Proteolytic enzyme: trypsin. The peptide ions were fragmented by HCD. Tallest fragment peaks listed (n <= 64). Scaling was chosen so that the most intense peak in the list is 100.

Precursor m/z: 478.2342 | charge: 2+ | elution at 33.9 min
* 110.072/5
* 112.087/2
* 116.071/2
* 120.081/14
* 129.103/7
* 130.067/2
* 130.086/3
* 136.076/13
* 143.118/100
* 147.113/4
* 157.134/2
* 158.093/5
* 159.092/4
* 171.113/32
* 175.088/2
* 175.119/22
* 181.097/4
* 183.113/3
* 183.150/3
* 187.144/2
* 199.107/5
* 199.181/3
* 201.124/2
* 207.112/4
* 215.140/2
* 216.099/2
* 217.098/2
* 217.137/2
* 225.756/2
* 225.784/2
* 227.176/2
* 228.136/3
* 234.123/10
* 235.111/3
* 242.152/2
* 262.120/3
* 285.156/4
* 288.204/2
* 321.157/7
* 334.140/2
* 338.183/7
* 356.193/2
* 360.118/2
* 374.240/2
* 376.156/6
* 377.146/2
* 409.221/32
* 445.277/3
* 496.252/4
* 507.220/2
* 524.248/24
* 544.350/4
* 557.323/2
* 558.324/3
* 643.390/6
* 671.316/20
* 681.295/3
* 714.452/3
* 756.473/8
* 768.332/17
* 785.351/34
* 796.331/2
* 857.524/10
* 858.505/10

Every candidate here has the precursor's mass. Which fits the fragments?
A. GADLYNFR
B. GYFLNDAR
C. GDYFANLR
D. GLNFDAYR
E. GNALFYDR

D; GLNFDAYR.

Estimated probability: 99%
Peaks accounted for: 175.12 is y1 +R | 338.18 is y2 +Y | 409.22 is y3 +A | 524.25 is y4 +D | 671.32 is y5 +F | 171.11 is b2 +GL | 285.16 is b3 +N | 158.09 is y1-NH3 | 321.16 is y2-NH3 | 507.22 is y4-NH3 | 768.33 is y6-NH3 | 143.12 is a2 | 228.14 is int LN | 234.12 is int NF-CO | 262.12 is int NF | 334.14 is int FDA | 377.15 is int NFD | 112.09 is imm. R-NH3 | 120.08 is imm. F | 136.08 is imm. Y